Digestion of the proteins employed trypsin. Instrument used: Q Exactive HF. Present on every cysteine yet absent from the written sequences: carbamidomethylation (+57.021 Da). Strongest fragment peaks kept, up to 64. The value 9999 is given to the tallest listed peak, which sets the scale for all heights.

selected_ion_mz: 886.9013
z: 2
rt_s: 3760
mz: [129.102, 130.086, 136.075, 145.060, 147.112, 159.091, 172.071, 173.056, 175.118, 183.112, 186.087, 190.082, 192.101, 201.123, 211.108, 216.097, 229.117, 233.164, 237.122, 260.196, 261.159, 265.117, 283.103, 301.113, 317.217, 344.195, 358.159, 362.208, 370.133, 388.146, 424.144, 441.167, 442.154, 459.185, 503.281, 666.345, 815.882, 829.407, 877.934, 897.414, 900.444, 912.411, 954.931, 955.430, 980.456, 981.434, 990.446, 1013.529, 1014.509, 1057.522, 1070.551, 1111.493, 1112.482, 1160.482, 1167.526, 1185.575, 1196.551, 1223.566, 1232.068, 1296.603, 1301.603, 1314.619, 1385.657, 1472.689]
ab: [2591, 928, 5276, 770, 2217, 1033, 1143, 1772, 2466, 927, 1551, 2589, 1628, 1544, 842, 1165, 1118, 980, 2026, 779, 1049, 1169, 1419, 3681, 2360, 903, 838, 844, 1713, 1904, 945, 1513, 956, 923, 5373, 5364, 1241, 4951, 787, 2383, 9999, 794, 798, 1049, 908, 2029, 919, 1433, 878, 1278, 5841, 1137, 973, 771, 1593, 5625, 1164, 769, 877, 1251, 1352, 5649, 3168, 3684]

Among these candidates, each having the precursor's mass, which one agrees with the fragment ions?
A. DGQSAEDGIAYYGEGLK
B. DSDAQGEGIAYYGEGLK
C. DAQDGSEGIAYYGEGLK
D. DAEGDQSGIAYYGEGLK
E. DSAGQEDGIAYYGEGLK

A, sequence DGQSAEDGIAYYGEGLK.

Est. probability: 0.99
Assigned peaks: 147.112 y1, 260.196 y2, 317.217 y3, 503.281 y5, 666.345 y6, 829.407 y7, 900.444 y8, 1013.529 y9, 1070.551 y10, 1185.575 y11, 1314.619 y12, 1385.657 y13, 1472.689 y14, 173.056 b2, 301.113 b3, 388.146 b4, 459.185 b5, 129.102 y1-18, 130.086 y1-17, 1296.603 y12-18, 283.103 b3-18, 370.133 b4-18, 441.167 b5-18, 442.154 b5-17, 145.060 a2, 186.087 internal-GQ, 216.097 internal-QS, 136.075 Imm-Y